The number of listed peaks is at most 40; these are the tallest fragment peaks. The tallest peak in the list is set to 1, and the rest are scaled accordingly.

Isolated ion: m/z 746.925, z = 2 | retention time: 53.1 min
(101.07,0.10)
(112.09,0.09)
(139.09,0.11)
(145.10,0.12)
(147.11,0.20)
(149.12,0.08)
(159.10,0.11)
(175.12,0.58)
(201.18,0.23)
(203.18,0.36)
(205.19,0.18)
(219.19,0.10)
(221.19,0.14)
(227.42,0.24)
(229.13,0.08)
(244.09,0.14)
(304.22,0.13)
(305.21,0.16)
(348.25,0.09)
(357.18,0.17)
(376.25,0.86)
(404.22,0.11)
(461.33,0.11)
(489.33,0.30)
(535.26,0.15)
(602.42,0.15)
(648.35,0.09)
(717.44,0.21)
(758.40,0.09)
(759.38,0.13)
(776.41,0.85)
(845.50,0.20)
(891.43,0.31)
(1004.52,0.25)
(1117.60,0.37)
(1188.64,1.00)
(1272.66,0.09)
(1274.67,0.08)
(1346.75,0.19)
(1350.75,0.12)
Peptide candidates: {"[iTRAQ8plex]-ALLDQLMGTAR": "secure"}
Modified residues: an iTRAQ 8-plex tag on the N-terminus | Elemental formula: C57[13C]7H113N18[15N]O19S | Matched intensity: 62% | Backbone bonds with an ion: 8 of 10 | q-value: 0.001 | Order not shown by the fragments: G8-A10
Assigned peaks:
imm(Q): 101.07
imm(R-NH3): 112.09
y1+: 175.12
y2-NH3+: 229.13
int(DQ): 244.09
intact tag: 305.21
a1+: 348.25
int(LDQ): 357.18
b1+: 376.25
y4+: 404.22
a2+: 461.33
b2+: 489.33
y5+: 535.26
b3+: 602.42
y6+: 648.35
b4+: 717.44
y7-H2O+: 758.40
y7-NH3+: 759.38
y7+: 776.41
b5+: 845.50
y8+: 891.43
y9+: 1004.52
y10+: 1117.60

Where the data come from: Material from Capra hircus was analysed. Sample details: strain: Anhui white goat; material: ovary; itraq mix: prepubertal and pubertal ovaries. Proteins were digested with trypsin. The experiment used Q Exactive HF as its mass spectrometer.